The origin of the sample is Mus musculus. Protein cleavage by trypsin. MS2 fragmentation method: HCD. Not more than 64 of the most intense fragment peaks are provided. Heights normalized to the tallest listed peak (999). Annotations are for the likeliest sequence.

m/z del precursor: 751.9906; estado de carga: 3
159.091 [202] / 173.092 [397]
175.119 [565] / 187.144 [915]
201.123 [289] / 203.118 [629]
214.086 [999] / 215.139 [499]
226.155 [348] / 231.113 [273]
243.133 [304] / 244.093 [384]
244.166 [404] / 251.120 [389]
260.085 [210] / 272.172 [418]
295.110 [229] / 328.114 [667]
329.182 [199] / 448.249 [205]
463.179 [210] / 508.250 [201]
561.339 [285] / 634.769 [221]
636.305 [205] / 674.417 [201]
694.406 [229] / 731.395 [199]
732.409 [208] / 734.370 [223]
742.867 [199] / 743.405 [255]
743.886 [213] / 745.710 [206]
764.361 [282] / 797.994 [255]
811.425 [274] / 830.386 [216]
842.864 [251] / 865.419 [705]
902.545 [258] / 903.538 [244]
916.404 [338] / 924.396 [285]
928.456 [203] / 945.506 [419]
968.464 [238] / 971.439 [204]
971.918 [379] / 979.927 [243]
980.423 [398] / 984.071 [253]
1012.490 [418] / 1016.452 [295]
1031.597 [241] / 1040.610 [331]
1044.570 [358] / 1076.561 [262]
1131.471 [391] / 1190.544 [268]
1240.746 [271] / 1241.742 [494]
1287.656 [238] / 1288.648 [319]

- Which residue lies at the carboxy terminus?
  R, arginine.

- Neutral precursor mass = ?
  By the relation M = (m/z − 1.00728) × 3, M is 2252.950 Da.

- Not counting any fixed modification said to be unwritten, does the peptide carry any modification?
  Yes. On the peptide: oxidation on M2.

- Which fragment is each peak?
  175.119 y1
272.172 y2
830.386 y6
1016.452 y8
1131.471 y9
634.769 y10(2+)
842.864 y14(2+)
916.404 y15(2+)
980.423 y16(2+)
295.110 b2
971.439 y16-H2O(2+)
971.918 y16-NH3(2+)
231.113 b2-CH4SO

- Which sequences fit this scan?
  * FM(+15.99)QFSSLEHDGEYYMTPR (confidence 0.99)

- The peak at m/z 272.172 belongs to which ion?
  m/z 272.172, ion y2, the last 2 residues (PR), charge 1+.

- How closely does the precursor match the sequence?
  Referenced to the computed m/z of 751.9908, the error is -0.3 ppm.

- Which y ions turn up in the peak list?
  y1, y2, y6, y8, y9, y10, y14, y15 and y16.